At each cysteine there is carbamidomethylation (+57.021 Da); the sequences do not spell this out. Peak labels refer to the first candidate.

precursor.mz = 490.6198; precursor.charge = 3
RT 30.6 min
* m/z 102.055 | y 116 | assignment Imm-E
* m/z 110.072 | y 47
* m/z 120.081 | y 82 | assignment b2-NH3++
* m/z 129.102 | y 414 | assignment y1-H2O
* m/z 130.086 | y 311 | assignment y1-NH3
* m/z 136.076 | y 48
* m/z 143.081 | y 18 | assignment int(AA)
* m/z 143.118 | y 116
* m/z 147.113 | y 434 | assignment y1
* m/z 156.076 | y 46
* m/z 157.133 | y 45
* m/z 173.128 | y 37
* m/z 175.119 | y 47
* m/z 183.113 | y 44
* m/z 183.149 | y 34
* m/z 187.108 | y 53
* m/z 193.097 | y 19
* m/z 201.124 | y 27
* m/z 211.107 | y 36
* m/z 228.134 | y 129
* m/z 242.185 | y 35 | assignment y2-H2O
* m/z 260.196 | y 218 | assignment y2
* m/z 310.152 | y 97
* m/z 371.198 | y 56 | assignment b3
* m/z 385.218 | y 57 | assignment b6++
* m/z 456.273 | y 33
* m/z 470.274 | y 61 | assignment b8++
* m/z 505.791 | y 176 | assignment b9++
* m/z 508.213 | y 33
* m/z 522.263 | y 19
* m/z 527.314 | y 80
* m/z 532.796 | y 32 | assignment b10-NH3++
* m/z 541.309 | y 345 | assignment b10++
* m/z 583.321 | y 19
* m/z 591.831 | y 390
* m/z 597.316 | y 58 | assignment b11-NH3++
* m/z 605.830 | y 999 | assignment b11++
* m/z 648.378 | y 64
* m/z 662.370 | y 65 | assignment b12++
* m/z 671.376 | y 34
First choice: RVDRLEGLAAEIK
Reliability: almost certain, 99%
Modifications: none | Chemical formula: C63H112N20O20 | Precursor error: +0.9 ppm | Precursor neutral mass: 1468.838 Da

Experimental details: Material from Caulobacter vibrioides was analysed. Sample details: strain: NA1000 derivative; material: cells; extract: anti-FLAG co-immunoprecipitation after formaldehyde crosslinking. The proteins underwent trypsin digestion. Fragmentation was carried out by HCD, with Q Exactive Plus as the instrument.